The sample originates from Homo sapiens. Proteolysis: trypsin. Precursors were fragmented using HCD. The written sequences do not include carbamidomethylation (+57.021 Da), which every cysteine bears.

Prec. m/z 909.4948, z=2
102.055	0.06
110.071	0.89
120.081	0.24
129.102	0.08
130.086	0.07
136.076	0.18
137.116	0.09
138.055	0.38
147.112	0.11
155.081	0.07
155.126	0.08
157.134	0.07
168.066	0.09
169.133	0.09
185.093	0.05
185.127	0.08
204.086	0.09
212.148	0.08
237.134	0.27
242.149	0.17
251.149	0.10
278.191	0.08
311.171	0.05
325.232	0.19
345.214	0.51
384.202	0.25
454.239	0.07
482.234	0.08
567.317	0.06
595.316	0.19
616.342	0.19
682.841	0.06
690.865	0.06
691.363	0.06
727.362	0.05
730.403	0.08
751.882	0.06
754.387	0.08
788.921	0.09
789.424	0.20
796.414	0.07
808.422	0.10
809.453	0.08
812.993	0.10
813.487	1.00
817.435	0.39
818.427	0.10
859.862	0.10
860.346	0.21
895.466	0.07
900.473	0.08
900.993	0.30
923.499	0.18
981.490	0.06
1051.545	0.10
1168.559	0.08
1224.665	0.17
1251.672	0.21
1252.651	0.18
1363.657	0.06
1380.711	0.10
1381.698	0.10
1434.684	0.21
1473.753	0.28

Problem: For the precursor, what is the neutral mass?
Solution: The calculation (m/z − 1.00728) × 2 returns 1816.975 Da.

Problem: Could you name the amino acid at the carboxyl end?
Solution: Residue: lysine (K).

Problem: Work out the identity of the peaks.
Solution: 147.11 [y1], 345.21 [y3], 616.34 [y5], 923.50 [y8], 1051.55 [y9], 1251.67 [y11], 1380.71 [y12], 690.87 [y12(2+)], 788.92 [y14(2+)], 817.44 [y15(2+)], 185.13 [b2], 242.15 [b3], 567.32 [b6], 895.47 [b9], 1473.75 [b14], 129.10 [y1-H2O], 130.09 [y1-NH3], 808.42 [y15-H2O(2+)], 157.13 [a2], 900.47 [parent-H2O(2+)], 900.99 [parent-NH3(2+)], 102.06 [imm. E], 110.07 [imm. H], 691.36 [y12(2+) iso1]

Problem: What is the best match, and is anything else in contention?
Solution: ALGPVESLQGHLRDPTK
Confidence: 99%

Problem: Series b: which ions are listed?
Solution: b2, b3, b6, b9 and b14.

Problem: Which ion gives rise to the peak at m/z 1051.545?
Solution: m/z 1051.545, ion y9, the last 9 residues (QGHLRDPTK), charge 1+.

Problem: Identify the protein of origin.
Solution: Lethal(2) giant larvae protein homolog 1 (LLGL1, Q15334), residues 194 to 210.